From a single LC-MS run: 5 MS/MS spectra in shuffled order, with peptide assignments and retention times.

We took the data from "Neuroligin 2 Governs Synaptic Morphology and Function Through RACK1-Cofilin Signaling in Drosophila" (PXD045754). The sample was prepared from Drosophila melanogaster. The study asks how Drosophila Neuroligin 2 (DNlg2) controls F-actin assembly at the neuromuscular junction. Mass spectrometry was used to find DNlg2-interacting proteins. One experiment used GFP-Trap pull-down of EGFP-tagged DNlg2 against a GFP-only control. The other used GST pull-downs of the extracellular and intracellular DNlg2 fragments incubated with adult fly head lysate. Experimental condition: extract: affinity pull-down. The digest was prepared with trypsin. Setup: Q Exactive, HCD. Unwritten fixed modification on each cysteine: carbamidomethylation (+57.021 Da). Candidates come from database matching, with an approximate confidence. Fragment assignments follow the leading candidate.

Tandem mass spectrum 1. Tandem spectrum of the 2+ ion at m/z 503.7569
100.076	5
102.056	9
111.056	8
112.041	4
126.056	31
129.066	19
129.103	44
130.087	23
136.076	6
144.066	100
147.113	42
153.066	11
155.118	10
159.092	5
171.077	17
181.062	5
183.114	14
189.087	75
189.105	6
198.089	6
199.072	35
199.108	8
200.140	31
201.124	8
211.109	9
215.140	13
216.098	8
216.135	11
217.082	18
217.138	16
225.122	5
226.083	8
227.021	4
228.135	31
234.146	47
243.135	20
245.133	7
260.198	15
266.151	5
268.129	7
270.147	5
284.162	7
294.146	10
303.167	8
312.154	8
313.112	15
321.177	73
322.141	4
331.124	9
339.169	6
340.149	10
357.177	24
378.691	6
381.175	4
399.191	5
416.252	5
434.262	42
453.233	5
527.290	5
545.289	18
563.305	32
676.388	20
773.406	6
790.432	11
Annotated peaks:
mz,ion
147.113,y1
234.146,y2
321.177,y3
434.262,y4
563.305,y5
676.388,y6
790.432,y7
217.082,b2
331.124,b3
129.103,y1-18
130.087,y1-17
216.135,y2-18
303.167,y3-18
416.252,y4-18
545.289,y5-18
773.406,y7-17
199.072,b2-18
313.112,b3-18
189.087,a2
183.114,internal-LS-18
198.089,internal-TN-18
200.140,internal-NL-28
201.124,internal-LS
215.140,internal-LE-28
216.098,internal-TN
225.122,internal-LE-18
228.135,internal-NL
243.135,internal-LE
339.169,internal-NLE-18
357.177,internal-NLE
102.056,imm(E)
Leading candidate: DTNLELSSK (confidence 99%)
RT: 26.5 min

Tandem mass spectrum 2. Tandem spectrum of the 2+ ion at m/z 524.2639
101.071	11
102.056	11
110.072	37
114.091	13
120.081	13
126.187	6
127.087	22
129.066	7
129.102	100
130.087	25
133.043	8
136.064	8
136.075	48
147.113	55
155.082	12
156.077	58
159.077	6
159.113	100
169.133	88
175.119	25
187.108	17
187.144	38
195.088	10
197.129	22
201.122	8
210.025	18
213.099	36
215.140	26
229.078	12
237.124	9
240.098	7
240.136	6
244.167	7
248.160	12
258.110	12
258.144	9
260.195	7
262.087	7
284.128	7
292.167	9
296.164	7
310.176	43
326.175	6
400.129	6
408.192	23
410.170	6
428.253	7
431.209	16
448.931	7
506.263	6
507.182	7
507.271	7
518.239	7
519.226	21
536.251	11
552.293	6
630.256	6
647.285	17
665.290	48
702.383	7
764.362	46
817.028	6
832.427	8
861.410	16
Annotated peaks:
mz,ion
147.113,y1
248.160,y2
408.192,y3
536.251,y4
665.290,y5
764.362,y6
861.410,y7
431.209,y7^2
187.108,b2
129.102,y1-18
130.087,y1-17
518.239,y4-18
519.226,y4-17
647.285,y5-18
159.113,a2
101.071,imm(Q)
102.056,imm(E)
133.043,imm(C(cam))
Leading candidate: SVPVEQCTK (confidence 90%)
RT: 15.4 min

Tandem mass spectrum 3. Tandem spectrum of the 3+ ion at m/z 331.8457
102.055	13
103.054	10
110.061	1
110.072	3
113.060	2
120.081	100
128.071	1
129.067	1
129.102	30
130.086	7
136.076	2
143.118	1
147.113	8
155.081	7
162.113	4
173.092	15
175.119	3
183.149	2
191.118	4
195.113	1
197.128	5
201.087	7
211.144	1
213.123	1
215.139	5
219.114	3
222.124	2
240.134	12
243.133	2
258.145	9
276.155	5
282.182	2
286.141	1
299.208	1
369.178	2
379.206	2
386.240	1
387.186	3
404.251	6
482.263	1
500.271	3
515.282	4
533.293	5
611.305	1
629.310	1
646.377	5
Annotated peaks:
mz,ion
147.113,y1
276.155,y2
404.251,y3
533.293,y4
646.377,y5
219.114,b2
129.102,y1-18
130.086,y1-17
258.145,y2-18
386.240,y3-18
515.282,y4-18
379.206,y6-18^2
191.118,a2
173.092,internal-AE-28
201.087,internal-AE
215.139,internal-EL-28
243.133,internal-EL
369.178,internal-EKE-18
387.186,internal-EKE
500.271,internal-ELEK
102.055,imm(E)
120.081,imm(F)
Leading candidate: FAELEKEK (confidence 99%)
RT: 56.3 min

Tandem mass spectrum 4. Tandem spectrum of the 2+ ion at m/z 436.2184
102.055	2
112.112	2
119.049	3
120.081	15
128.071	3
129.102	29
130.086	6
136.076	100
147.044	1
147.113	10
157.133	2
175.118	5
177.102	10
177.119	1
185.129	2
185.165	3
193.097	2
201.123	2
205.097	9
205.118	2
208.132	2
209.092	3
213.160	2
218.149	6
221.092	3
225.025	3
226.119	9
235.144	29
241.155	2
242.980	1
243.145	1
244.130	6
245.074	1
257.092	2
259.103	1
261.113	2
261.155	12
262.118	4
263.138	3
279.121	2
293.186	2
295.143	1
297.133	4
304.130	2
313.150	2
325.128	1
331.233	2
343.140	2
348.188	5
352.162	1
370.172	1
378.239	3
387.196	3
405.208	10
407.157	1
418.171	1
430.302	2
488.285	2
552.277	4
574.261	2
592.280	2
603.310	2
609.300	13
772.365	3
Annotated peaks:
mz,ion
147.113,y1
261.155,y2
348.188,y3
405.208,y4
552.277,y5
609.300,y6
772.365,y7
263.138,b2
129.102,y1-18
130.086,y1-17
243.145,y2-18
244.130,y2-17
387.196,y4-18
235.144,a2
177.102,internal-GF-28
193.097,internal-YG-28
205.097,internal-GF
221.092,internal-YG
259.103,internal-GSN
262.118,internal-GFG
120.081,imm(F)
136.076,imm(Y)
Leading candidate: VYGFGSNK (confidence 99%)
RT: 32.4 min

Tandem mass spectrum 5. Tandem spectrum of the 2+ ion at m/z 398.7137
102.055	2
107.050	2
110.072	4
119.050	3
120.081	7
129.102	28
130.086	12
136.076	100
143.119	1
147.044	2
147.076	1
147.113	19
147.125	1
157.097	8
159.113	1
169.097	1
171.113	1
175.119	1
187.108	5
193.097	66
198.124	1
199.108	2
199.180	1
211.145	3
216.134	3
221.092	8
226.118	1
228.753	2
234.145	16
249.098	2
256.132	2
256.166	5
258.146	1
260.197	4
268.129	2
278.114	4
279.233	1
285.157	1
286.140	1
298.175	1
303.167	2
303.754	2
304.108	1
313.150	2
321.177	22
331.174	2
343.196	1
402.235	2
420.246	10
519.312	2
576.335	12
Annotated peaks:
mz,ion
147.113,y1
234.145,y2
321.177,y3
420.246,y4
519.312,y5
576.335,y6
221.092,b2
278.114,b3
129.102,y1-18
130.086,y1-17
216.134,y2-18
303.167,y3-18
402.235,y4-18
193.097,a2
157.097,internal-GV
159.113,internal-VS-28
169.097,internal-VS-18
187.108,internal-VS
256.166,internal-GVV
343.196,internal-GVVS
136.076,imm(Y)
Leading candidate: GYGVVSSK (confidence 99%)
RT: 19.9 min